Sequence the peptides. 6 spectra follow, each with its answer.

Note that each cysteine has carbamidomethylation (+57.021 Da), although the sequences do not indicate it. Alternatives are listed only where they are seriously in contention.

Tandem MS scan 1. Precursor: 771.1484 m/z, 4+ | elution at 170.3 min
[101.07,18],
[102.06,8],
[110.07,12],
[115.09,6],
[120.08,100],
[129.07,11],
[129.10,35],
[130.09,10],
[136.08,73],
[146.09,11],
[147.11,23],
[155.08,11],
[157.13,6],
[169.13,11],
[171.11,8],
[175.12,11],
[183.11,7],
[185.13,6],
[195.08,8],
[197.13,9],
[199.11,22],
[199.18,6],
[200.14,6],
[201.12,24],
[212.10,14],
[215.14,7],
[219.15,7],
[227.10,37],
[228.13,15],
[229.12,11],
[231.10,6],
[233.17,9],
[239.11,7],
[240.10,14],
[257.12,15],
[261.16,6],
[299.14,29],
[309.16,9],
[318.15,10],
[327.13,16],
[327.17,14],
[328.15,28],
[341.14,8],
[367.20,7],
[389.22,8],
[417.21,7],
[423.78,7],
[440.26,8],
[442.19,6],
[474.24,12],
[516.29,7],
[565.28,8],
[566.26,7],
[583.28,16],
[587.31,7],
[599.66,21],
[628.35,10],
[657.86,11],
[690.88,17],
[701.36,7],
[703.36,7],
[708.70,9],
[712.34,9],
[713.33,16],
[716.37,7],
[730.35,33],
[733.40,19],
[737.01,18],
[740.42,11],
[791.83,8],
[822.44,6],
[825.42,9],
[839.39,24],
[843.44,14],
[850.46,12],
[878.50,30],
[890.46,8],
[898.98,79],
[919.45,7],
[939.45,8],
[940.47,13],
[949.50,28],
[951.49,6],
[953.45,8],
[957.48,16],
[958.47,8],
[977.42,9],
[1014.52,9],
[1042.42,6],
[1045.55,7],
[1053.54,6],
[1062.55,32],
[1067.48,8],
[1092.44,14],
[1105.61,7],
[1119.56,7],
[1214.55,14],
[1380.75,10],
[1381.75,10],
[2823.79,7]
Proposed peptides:
  QQPTQFINPETPGYVGFANLPNQVHRK selected as M+1 (probable, 85%)
  QQPTQFIN[Deamidated]PETPGYVGFANLPNQVHRK (outside chance, 5%)
Deamidation and a 13C precursor both add about 1 Da.
Modified residues: none | Elemental formula: C139H210N40O40 | Calculated monoisotopic mass: 3079.5628 Da | Bonds covered: 12 of 26 | Observed mass: 3080.564 Da (M+1 peak)
Marked peaks under the best match: 101.07 a1; 102.06 imm(E); 110.07 imm(H); 120.08 imm(F); 129.10 y1-H2O; 130.09 y1-NH3; 136.08 imm(Y); 147.11 y1; 155.08 int PG; 171.11 int PT-CO; 199.11 int PT; 200.14 int IN-CO; 212.10 int NP; 227.10 int PE; 228.13 int IN; 231.10 int ET; 233.17 int FI-CO; 239.11 b2-H2O; 240.10 b2-NH3; 257.12 b2; 261.16 int FI; 309.16 int QPT-H2O; 318.15 int PGY; 327.17 int QPT; 328.15 int PET; 341.14 int NPE; 389.22 int QFI; 417.21 int PGYV; 442.19 int NPET; 474.24 int PTQF; 565.28 b5-H2O; 566.26 b5-NH3; 583.28 b5; 599.66 y16 3+; 690.88 y12 2+; 701.36 int PTQFIN; 708.70 y19 3+; 712.34 b6-H2O; 713.33 b6-NH3; 730.35 b6; 740.42 y13 2+; 825.42 b7-H2O; 843.44 b7; 850.46 y15 2+; 878.50 y7; 890.46 y16-NH3 2+; 898.98 y16 2+; 949.50 y17 2+; 957.48 b8; 1053.54 y19-H2O 2+; 1062.55 y19 2+; 1380.75 y12; 1381.75 y12 iso1

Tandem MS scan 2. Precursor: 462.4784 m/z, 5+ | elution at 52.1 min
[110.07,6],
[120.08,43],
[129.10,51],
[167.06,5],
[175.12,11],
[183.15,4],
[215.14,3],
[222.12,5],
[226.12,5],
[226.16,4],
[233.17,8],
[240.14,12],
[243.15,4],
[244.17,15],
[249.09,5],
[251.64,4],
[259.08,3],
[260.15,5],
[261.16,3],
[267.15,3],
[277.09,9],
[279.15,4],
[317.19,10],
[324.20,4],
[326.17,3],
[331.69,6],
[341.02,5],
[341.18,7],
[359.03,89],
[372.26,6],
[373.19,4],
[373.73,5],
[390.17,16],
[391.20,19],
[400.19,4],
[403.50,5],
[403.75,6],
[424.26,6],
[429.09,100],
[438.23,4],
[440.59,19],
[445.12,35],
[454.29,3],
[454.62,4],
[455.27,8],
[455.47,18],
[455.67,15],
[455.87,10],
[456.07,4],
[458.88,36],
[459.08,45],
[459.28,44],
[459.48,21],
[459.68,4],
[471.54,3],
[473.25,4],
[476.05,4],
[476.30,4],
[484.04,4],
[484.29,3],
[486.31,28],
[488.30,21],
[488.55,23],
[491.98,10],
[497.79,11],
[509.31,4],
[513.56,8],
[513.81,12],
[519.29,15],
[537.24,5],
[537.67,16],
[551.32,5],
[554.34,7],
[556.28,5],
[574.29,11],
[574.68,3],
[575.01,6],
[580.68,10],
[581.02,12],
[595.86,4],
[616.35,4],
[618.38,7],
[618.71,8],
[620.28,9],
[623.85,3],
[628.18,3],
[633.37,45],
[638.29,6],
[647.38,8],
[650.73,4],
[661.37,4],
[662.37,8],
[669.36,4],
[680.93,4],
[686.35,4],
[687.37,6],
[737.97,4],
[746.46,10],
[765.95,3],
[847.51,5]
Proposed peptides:
  EKTPLEHIFRAILIKKTDR (secure, 99%)
Modified residues: none | Elemental formula: C105H178N30O28 | Calculated monoisotopic mass: 2307.3427 Da | Error: +5.6 ppm | Bonds covered: 10 of 18 | Observed mass: 2307.356 Da
Marked peaks: 110.07 imm(H); 120.08 imm(F); 175.12 y1; 240.14 b2-H2O; 251.64 y4-NH3 2+; 260.15 y4 2+; 279.15 b7 3+; 324.20 y5 2+; 341.18 b3-H2O; 373.19 y3-H2O; 391.20 y3; 438.23 b4-H2O; 454.29 y11 3+; 454.62 y11 3+ iso1; 458.88 prec-H2O 5+; 459.08 prec-NH3 5+; 459.28 prec-NH3 5+ iso1; 459.48 prec-NH3 5+ iso2; 459.68 prec-NH3 5+ iso3; 488.30 int IFRA; 491.98 y12 3+; 519.29 y4; 537.67 y13 3+; 551.32 b5-H2O; 580.68 y14 3+; 581.02 y14 3+ iso1; 618.38 y15 3+; 618.71 y15 3+ iso1; 647.38 y5; 650.73 y16 3+; 680.93 y11 2+; 765.95 b13-H2O 2+

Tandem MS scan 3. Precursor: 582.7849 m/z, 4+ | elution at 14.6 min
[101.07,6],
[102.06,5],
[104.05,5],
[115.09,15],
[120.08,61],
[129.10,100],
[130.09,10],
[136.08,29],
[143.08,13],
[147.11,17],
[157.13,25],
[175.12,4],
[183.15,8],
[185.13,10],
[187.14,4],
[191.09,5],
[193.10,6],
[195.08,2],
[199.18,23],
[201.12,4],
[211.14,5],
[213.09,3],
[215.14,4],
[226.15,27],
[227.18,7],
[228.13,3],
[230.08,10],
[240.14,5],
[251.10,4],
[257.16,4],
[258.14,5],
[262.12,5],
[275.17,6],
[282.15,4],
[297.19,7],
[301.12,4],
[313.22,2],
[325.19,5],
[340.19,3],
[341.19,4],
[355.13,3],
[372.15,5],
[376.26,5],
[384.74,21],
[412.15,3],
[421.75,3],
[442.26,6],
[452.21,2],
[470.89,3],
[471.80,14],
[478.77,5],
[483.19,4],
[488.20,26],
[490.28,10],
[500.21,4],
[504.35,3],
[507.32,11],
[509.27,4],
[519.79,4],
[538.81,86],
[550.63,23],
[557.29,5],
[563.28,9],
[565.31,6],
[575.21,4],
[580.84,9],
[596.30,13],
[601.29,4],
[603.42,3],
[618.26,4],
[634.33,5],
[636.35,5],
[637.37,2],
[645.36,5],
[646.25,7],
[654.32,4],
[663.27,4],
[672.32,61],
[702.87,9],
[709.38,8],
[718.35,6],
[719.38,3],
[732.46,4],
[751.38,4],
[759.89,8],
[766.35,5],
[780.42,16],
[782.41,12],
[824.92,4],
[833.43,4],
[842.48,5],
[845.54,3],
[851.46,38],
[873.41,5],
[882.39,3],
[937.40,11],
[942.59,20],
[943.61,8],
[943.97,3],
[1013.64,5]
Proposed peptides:
  AANDAGYFNDEM[Oxidation]APIEVKTKK (secure, 99%)
Modified residues: oxidation on M12 | Elemental formula: C101H158N26O35S | Calculated monoisotopic mass: 2327.1104 Da | Error: +0.1 ppm | Bonds covered: 16 of 20 | Observed mass: 2327.110 Da
Marked peaks: 102.06 imm(E); 104.05 imm(M); 115.09 a2; 120.08 imm(F); 129.10 y1-H2O; 130.09 y1-NH3; 136.08 imm(Y); 143.08 b2; 147.11 y1; 301.12 int AND; 340.19 int PIE; 355.13 b4-NH3; 372.15 b4; 376.26 y3; 471.80 y8 2+; 483.19 b6-NH3; 500.21 b6; 504.35 y4; 507.32 y9 2+; 580.84 y10 2+; 603.42 y5; 636.35 y11-H2O 2+; 645.36 y11 2+; 646.25 b7-NH3; 663.27 b7; 702.87 y12 2+; 732.46 y6; 751.38 y13-NH3 2+; 759.89 y13 2+; 824.92 y14-NH3 2+; 833.43 y14 2+; 845.54 y7; 942.59 y8; 1013.64 y9
Probably co-isolated: ALKEDDPKAALSSFQK [z=3] - 185.13 b2; 275.17 y2; 313.22 b3; 442.26 b4; 509.27 y4; 557.29 b5; 596.30 y5; 672.32 b6; 780.42 y7; 851.46 y8

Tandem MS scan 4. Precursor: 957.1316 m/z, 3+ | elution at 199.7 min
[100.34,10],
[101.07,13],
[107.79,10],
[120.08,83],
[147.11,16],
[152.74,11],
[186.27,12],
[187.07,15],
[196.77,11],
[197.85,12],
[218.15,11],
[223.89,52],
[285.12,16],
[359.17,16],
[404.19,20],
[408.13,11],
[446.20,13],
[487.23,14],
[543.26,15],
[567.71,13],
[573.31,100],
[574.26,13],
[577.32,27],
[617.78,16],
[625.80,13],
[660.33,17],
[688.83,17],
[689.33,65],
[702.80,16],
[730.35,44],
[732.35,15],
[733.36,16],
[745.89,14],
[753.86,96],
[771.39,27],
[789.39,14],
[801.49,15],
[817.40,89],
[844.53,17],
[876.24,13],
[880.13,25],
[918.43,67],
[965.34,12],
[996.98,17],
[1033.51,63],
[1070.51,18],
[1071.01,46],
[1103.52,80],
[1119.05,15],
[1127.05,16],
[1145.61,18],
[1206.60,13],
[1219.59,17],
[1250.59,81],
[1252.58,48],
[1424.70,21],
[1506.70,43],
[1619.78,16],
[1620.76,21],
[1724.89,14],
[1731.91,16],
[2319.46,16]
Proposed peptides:
  [Carbamyl]-SGPFGQLFRPDNFIFGQTGAGNNWAK (secure, 99%)
Modified residues: carbamylation on the N-terminus | Elemental formula: C131H185N37O37 | Calculated monoisotopic mass: 2868.3732 Da | Error: -0.1 ppm | Bonds covered: 14 of 25 | Observed mass: 2868.373 Da
Marked peaks: 101.07 imm(Q); 120.08 imm(F); 147.11 y1; 218.15 y2; 285.12 b3; 543.26 y11-H2O 2+; 625.80 y12 2+; 689.33 y6; 730.35 b7; 753.86 b13 2+; 817.40 y8; 918.43 y9; 996.98 y18 2+; 1033.51 b9; 1070.51 y19 2+; 1103.52 y11; 1127.05 y20 2+; 1219.59 y22 2+; 1250.59 y12; 1506.70 b13; 1619.78 b14

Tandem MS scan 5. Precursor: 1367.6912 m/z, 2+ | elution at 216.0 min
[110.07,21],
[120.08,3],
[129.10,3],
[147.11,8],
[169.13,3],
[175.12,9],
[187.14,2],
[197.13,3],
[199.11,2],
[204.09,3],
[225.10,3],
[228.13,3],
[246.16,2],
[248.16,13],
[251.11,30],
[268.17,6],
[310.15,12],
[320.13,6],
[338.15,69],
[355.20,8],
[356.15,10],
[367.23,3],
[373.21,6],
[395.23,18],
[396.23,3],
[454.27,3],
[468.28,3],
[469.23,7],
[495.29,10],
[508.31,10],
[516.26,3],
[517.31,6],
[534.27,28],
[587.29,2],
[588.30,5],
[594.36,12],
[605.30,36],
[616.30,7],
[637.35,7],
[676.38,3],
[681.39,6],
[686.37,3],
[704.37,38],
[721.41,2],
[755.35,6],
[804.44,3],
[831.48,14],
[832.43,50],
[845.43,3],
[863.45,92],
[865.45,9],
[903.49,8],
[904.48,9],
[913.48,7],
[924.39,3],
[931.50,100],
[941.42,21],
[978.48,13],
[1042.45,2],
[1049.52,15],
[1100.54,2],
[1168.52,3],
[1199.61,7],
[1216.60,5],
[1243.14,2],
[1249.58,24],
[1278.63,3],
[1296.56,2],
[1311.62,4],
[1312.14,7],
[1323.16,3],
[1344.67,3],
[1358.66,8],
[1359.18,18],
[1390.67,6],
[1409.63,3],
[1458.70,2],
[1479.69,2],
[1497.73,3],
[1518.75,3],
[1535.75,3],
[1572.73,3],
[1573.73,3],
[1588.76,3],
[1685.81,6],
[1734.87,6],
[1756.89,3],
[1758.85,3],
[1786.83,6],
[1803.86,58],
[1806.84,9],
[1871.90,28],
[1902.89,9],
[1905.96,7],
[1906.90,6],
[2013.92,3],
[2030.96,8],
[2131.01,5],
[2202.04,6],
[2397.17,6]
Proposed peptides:
  [Acetyl]-AHSPVAVQVPGMQNNIADPEELFTK (secure, 99%)
Modified residues: acetylation on the N-terminus | Elemental formula: C120H188N32O39S | Calculated monoisotopic mass: 2733.3432 Da | Error: +9.0 ppm | Bonds covered: 18 of 24 | Observed mass: 2733.368 Da
Marked peaks: 110.07 imm(H); 120.08 imm(F); 129.10 y1-H2O; 147.11 y1; 169.13 int PV-CO; 197.13 int PV; 225.10 int HS; 228.13 int VQ; 248.16 y2; 251.11 b2; 268.17 int PVA; 310.15 a3; 320.13 b3-H2O; 338.15 b3; 355.20 int SPVA; 356.15 int PEE; 367.23 int PVAV; 395.23 y3; 469.23 int PEEL; 495.29 int PVAVQ; 508.31 y4; 516.26 b5-H2O; 534.27 b5; 587.29 b6-H2O; 594.36 int PVAVQV; 605.30 b6; 616.30 int PEELF; 637.35 y5; 676.38 a7; 686.37 b7-H2O; 704.37 b7; 804.44 a8; 832.43 b8; 845.43 y7-H2O; 863.45 y7; 913.48 b9-H2O; 931.50 b9; 978.48 y8; 1049.52 y9; 1199.61 b12-NH3; 1344.67 b13; 1358.66 prec-H2O 2+; 1359.18 prec-NH3 2+; 1458.70 b14; 1518.75 y13; 1756.89 b17; 1786.83 y16-NH3; 1803.86 y16; 1871.90 b18

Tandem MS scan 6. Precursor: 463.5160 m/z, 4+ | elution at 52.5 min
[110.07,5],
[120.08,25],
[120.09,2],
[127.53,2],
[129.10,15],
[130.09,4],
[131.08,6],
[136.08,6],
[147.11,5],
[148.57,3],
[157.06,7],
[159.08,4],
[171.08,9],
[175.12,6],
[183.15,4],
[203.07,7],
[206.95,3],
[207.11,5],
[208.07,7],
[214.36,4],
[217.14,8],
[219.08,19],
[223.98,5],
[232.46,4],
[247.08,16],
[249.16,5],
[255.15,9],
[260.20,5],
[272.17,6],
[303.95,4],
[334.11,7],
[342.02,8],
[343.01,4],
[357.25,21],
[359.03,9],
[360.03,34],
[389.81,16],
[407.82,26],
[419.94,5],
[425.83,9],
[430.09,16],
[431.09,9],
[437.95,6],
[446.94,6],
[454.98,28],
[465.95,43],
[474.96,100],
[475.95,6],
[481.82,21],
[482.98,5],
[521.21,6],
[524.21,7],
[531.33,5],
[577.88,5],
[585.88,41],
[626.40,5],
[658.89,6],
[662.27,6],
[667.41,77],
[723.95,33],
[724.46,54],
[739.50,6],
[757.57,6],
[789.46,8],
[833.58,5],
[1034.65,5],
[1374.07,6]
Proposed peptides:
  ASDMLYFKRLIQIPR (secure, 99%)
Modified residues: none | Elemental formula: C85H139N23O21S | Calculated monoisotopic mass: 1850.0237 Da | Error: +6.1 ppm | Bonds covered: 9 of 14 | Observed mass: 1850.035 Da
Marked peaks: 120.08 imm(F); 131.08 a2; 136.08 imm(Y); 159.08 b2; 175.12 y1; 255.15 y2-NH3; 272.17 y2; 334.11 int SDM; 482.98 y11 3+; 585.88 y9 2+; 626.40 y5; 658.89 y10-NH3 2+; 667.41 y10 2+; 723.95 y11 2+; 724.46 y11 2+ iso1; 739.50 y6; 789.46 y12 2+

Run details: The sample under study is from Homo sapiens. Digestion enzyme: trypsin. Fragmented by HCD.